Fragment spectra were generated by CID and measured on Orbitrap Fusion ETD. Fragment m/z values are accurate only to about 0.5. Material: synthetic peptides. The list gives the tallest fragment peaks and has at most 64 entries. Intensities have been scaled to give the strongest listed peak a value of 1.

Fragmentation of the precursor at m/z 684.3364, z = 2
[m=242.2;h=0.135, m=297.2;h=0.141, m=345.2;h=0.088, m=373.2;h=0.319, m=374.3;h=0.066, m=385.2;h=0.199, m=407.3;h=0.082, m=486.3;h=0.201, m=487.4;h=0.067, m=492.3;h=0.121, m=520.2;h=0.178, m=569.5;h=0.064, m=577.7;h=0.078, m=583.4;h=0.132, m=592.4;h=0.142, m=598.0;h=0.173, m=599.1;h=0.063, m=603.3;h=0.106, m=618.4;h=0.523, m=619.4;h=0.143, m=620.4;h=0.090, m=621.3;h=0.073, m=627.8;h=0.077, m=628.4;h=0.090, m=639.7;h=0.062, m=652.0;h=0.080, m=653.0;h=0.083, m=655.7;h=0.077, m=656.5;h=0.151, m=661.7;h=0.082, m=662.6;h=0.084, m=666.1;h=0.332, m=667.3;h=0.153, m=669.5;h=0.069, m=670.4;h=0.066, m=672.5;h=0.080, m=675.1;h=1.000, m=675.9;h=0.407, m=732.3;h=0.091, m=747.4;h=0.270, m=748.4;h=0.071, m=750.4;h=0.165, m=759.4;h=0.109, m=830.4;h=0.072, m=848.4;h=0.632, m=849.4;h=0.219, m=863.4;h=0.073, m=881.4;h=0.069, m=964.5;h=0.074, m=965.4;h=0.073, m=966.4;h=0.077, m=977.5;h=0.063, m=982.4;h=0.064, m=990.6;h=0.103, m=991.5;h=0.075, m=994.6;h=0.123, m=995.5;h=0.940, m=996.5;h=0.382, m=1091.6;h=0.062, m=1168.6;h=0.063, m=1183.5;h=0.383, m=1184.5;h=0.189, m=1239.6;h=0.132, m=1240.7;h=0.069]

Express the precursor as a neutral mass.
1366.658 Da; that is (m/z − 1.00728) times 2.

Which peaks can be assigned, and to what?
- b(3), 242.2
- a(4), 345.2
- b(4), 373.2
- a(5), 492.3
- b(5), 520.2
- y(10)-18^2, 583.4
- y(10)^2, 592.4
- b(6)-18, 603.3
- y(5), 618.4
- y(5) 13C, 619.4
- b(6), 621.3
- y(11)^2, 627.8
- parent-18^2, 675.1
- b(7)-18, 732.3
- y(6), 747.4
- y(6) 13C, 748.4
- b(7), 750.4
- y(7)-18, 830.4
- y(7), 848.4
- y(7) 13C, 849.4
- y(8)-18, 977.5
- y(8), 995.5
- y(8) 13C, 996.5
- y(10), 1183.5
- y(10) 13C, 1184.5

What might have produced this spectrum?
IAGMFTEPTSWK
Reliability: almost certain